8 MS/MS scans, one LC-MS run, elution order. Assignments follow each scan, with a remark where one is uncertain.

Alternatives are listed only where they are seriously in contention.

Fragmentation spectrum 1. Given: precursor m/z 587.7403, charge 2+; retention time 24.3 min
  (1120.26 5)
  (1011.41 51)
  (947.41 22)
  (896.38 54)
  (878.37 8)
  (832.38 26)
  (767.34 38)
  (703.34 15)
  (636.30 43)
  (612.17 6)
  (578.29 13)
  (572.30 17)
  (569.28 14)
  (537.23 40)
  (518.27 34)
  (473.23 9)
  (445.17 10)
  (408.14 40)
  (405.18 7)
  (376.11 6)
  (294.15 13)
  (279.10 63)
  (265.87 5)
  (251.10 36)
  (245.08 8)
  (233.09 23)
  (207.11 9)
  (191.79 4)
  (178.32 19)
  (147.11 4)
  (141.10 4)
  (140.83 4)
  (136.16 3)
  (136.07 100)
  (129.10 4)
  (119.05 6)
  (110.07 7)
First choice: YDEMVNEM[Oxidation]K (0.99)
Peaks accounted for:
  (1120.26 5) = n/a
  (1011.41 51) = y8
  (947.41 22) = y8-CH4SO
  (896.38 54) = y7
  (878.37 8) = y7-H2O
  (832.38 26) = y7-CH4SO
  (767.34 38) = y6
  (703.34 15) = y6-CH4SO
  (636.30 43) = y5
  (612.17 6) = n/a
  (578.29 13) = n/a
  (572.30 17) = y5-CH4SO
  (569.28 14) = n/a
  (537.23 40) = y4
  (518.27 34) = n/a
  (473.23 9) = y4-CH4SO
  (445.17 10) = n/a
  (408.14 40) = b3
  (405.18 7) = y3-H2O
  (376.11 6) = n/a
  (294.15 13) = y2
  (279.10 63) = b2
  (265.87 5) = n/a
  (251.10 36) = a2
  (245.08 8) = internal DE
  (233.09 23) = n/a
  (207.11 9) = n/a
  (191.79 4) = n/a
  (178.32 19) = n/a
  (147.11 4) = y1
  (141.10 4) = n/a
  (140.83 4) = n/a
  (136.16 3) = n/a
  (136.07 100) = Y immonium
  (129.10 4) = y1-H2O
  (119.05 6) = n/a
  (110.07 7) = n/a

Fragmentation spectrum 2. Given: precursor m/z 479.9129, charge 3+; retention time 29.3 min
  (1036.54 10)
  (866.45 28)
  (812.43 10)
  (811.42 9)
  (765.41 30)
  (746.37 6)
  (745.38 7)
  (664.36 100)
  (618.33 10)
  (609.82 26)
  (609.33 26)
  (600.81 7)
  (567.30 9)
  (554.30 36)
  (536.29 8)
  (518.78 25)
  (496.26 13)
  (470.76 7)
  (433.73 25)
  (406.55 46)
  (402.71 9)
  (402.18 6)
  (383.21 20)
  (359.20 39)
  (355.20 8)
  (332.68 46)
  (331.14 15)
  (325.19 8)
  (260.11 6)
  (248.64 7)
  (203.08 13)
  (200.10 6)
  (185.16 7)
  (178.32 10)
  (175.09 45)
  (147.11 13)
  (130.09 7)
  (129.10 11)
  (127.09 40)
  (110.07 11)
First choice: AMQAGLTTPAHPSR (0.99)
Peaks accounted for:
  (1036.54 10) = n/a
  (866.45 28) = y8
  (812.43 10) = n/a
  (811.42 9) = n/a
  (765.41 30) = y7
  (746.37 6) = n/a
  (745.38 7) = n/a
  (664.36 100) = y6
  (618.33 10) = y12++
  (609.82 26) = y12-NH3++
  (609.33 26) = y12-H2O++
  (600.81 7) = n/a
  (567.30 9) = y5
  (554.30 36) = y11++
  (536.29 8) = n/a
  (518.78 25) = y10++
  (496.26 13) = y4
  (470.76 7) = n/a
  (433.73 25) = y8++
  (406.55 46) = n/a
  (402.71 9) = n/a
  (402.18 6) = b4
  (383.21 20) = y7++
  (359.20 39) = y3
  (355.20 8) = n/a
  (332.68 46) = y6++
  (331.14 15) = b3
  (325.19 8) = n/a
  (260.11 6) = internal MQ
  (248.64 7) = y4++
  (203.08 13) = b2
  (200.10 6) = internal QA
  (185.16 7) = n/a
  (178.32 10) = n/a
  (175.09 45) = a2
  (147.11 13) = n/a
  (130.09 7) = n/a
  (129.10 11) = n/a
  (127.09 40) = n/a
  (110.07 11) = H immonium

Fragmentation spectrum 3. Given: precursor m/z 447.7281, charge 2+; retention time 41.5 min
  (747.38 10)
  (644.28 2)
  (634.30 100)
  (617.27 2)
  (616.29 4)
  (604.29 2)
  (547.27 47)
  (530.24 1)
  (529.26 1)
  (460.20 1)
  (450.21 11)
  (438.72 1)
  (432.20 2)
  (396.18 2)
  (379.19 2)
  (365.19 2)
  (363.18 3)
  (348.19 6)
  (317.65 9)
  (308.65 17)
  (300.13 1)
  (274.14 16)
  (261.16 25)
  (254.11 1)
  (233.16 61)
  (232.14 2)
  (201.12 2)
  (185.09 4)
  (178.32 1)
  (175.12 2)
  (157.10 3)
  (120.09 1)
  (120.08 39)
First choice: FLSPSMGR (0.99)
Peaks accounted for:
  (747.38 10) = y7
  (644.28 2) = n/a
  (634.30 100) = y6
  (617.27 2) = y6-NH3
  (616.29 4) = y6-H2O
  (604.29 2) = n/a
  (547.27 47) = y5
  (530.24 1) = y5-NH3
  (529.26 1) = y5-H2O
  (460.20 1) = n/a
  (450.21 11) = y4
  (438.72 1) = parent-H2O++
  (432.20 2) = y4-H2O
  (396.18 2) = n/a
  (379.19 2) = n/a
  (365.19 2) = y7-H2O++
  (363.18 3) = y3
  (348.19 6) = b3
  (317.65 9) = y6++
  (308.65 17) = y6-H2O++
  (300.13 1) = n/a
  (274.14 16) = y5++
  (261.16 25) = b2
  (254.11 1) = n/a
  (233.16 61) = a2
  (232.14 2) = y2
  (201.12 2) = internal LS
  (185.09 4) = internal SP
  (178.32 1) = n/a
  (175.12 2) = y1
  (157.10 3) = internal SP-CO
  (120.09 1) = n/a
  (120.08 39) = F immonium

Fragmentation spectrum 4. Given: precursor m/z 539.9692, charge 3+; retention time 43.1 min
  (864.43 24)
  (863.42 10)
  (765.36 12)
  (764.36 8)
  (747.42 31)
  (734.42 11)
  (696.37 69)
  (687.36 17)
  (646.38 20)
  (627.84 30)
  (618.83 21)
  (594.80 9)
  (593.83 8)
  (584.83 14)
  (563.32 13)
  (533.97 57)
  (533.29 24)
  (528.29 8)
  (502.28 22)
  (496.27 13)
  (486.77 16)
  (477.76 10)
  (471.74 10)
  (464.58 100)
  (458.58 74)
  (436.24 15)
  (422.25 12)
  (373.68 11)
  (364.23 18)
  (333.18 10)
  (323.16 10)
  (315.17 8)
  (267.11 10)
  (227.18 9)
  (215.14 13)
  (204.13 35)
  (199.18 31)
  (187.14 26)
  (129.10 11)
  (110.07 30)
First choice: LLHEALGHTITVEGK (0.99)
Peaks accounted for:
  (864.43 24) = n/a
  (863.42 10) = n/a
  (765.36 12) = n/a
  (764.36 8) = n/a
  (747.42 31) = y7
  (734.42 11) = b7
  (696.37 69) = y13++
  (687.36 17) = y13-H2O++
  (646.38 20) = y6
  (627.84 30) = y12++
  (618.83 21) = y12-H2O++
  (594.80 9) = n/a
  (593.83 8) = b11++
  (584.83 14) = b11-H2O++
  (563.32 13) = y11++
  (533.97 57) = parent-H2O+++
  (533.29 24) = y5
  (528.29 8) = n/a
  (502.28 22) = y14+++
  (496.27 13) = n/a
  (486.77 16) = b9++
  (477.76 10) = b9-H2O++
  (471.74 10) = n/a
  (464.58 100) = y13+++
  (458.58 74) = n/a
  (436.24 15) = b8++
  (422.25 12) = n/a
  (373.68 11) = n/a
  (364.23 18) = b3
  (333.18 10) = y3
  (323.16 10) = n/a
  (315.17 8) = y3-H2O
  (267.11 10) = internal HE
  (227.18 9) = b2
  (215.14 13) = internal TI
  (204.13 35) = y2
  (199.18 31) = a2
  (187.14 26) = internal TI-CO
  (129.10 11) = y1-H2O
  (110.07 30) = H immonium

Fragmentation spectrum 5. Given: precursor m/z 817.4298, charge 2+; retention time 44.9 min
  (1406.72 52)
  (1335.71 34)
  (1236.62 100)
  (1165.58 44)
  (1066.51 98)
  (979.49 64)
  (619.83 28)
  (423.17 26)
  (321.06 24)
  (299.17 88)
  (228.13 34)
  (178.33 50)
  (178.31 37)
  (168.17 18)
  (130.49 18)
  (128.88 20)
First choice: VQAVAVSPESFESRK (0.90)
Peaks accounted for:
  (1406.72 52) = y13
  (1335.71 34) = n/a
  (1236.62 100) = y11
  (1165.58 44) = y10
  (1066.51 98) = y9
  (979.49 64) = y8
  (619.83 28) = n/a
  (423.17 26) = n/a
  (321.06 24) = n/a
  (299.17 88) = b3
  (228.13 34) = b2
  (178.33 50) = n/a
  (178.31 37) = n/a
  (168.17 18) = n/a
  (130.49 18) = n/a
  (128.88 20) = n/a

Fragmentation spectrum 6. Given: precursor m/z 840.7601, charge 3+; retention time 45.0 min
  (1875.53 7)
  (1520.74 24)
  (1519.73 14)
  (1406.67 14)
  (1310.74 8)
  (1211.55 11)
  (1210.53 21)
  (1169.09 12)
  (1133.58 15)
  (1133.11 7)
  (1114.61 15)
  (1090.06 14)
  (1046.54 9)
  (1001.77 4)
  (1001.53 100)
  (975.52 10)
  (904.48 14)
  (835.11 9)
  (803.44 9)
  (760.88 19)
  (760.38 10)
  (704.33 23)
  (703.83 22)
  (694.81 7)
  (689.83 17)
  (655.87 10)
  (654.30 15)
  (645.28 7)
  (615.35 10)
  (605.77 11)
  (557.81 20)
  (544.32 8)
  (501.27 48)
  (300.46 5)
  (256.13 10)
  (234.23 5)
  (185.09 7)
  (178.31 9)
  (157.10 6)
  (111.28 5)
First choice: SPASSAASAHLDDPVLPTSTAGSRPK (0.90)
Peaks accounted for:
  (1875.53 7) = n/a
  (1520.74 24) = b16 isotope
  (1519.73 14) = b16
  (1406.67 14) = b15
  (1310.74 8) = y13
  (1211.55 11) = n/a
  (1210.53 21) = b13
  (1169.09 12) = n/a
  (1133.58 15) = n/a
  (1133.11 7) = n/a
  (1114.61 15) = y11
  (1090.06 14) = n/a
  (1046.54 9) = n/a
  (1001.77 4) = n/a
  (1001.53 100) = y10
  (975.52 10) = n/a
  (904.48 14) = y9
  (835.11 9) = n/a
  (803.44 9) = y8
  (760.88 19) = b16++ isotope
  (760.38 10) = b16++
  (704.33 23) = b15++ isotope
  (703.83 22) = b15++
  (694.81 7) = n/a
  (689.83 17) = n/a
  (655.87 10) = y13++
  (654.30 15) = b14++
  (645.28 7) = b14-H2O++
  (615.35 10) = y6
  (605.77 11) = b13++
  (557.81 20) = y11++
  (544.32 8) = y5
  (501.27 48) = y10++
  (300.46 5) = n/a
  (256.13 10) = b3
  (234.23 5) = n/a
  (185.09 7) = b2
  (178.31 9) = n/a
  (157.10 6) = a2
  (111.28 5) = n/a

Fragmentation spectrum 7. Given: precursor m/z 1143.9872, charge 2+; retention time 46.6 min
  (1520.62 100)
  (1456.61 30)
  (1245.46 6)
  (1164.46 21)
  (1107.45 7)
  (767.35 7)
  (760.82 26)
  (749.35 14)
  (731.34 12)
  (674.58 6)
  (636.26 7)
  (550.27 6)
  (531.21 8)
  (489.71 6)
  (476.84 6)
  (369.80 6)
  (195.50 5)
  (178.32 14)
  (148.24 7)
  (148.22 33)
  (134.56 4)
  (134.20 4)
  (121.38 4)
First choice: TGGSTYSLPQMGGGGGGGEDM[Oxidation]QAR (0.60) or other (0.40)
Peaks accounted for:
  (1520.62 100) = y16
  (1456.61 30) = y16-CH4SO
  (1245.46 6) = n/a
  (1164.46 21) = y13
  (1107.45 7) = y12
  (767.35 7) = b8
  (760.82 26) = y16++
  (749.35 14) = b8-H2O
  (731.34 12) = n/a
  (674.58 6) = n/a
  (636.26 7) = b7-H2O
  (550.27 6) = n/a
  (531.21 8) = n/a
  (489.71 6) = n/a
  (476.84 6) = n/a
  (369.80 6) = n/a
  (195.50 5) = n/a
  (178.32 14) = n/a
  (148.24 7) = n/a
  (148.22 33) = n/a
  (134.56 4) = n/a
  (134.20 4) = n/a
  (121.38 4) = n/a

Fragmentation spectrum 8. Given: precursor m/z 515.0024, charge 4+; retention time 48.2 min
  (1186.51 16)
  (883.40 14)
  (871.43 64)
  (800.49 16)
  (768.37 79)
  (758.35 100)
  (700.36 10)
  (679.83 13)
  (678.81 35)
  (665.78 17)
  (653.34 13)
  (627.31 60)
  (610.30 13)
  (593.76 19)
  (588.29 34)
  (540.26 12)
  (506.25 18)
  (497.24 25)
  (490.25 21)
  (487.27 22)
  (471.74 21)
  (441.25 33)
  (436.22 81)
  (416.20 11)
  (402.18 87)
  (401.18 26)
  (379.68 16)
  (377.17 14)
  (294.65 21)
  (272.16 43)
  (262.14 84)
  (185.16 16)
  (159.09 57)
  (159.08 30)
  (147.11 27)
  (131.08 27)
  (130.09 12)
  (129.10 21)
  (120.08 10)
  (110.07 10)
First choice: RGVQM[Oxidation]IGLSC[Nethylmaleimide]NELGSHSK (0.90)
Peaks accounted for:
  (1186.51 16) = y10
  (883.40 14) = n/a
  (871.43 64) = y8
  (800.49 16) = n/a
  (768.37 79) = n/a
  (758.35 100) = n/a
  (700.36 10) = n/a
  (679.83 13) = n/a
  (678.81 35) = y12++
  (665.78 17) = n/a
  (653.34 13) = n/a
  (627.31 60) = n/a
  (610.30 13) = n/a
  (593.76 19) = y10++
  (588.29 34) = b5
  (540.26 12) = n/a
  (506.25 18) = n/a
  (497.24 25) = n/a
  (490.25 21) = n/a
  (487.27 22) = n/a
  (471.74 21) = n/a
  (441.25 33) = b4
  (436.22 81) = y8++
  (416.20 11) = n/a
  (402.18 87) = n/a
  (401.18 26) = n/a
  (379.68 16) = n/a
  (377.17 14) = n/a
  (294.65 21) = b5++
  (272.16 43) = n/a
  (262.14 84) = n/a
  (185.16 16) = n/a
  (159.09 57) = n/a
  (159.08 30) = n/a
  (147.11 27) = y1
  (131.08 27) = n/a
  (130.09 12) = y1-NH3
  (129.10 21) = y1-H2O
  (120.08 10) = n/a
  (110.07 10) = H immonium

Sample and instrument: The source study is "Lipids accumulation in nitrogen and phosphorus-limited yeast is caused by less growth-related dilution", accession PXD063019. Species in the dataset: Yarrowia lipolytica and Rhodotorula toruloides. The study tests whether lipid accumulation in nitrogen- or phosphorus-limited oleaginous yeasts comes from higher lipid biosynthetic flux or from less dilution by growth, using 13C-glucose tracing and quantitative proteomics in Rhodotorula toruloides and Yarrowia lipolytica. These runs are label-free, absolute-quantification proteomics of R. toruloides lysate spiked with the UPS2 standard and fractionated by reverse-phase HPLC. Proteolysis was carried out with trypsin. Fragmentation type: HCD.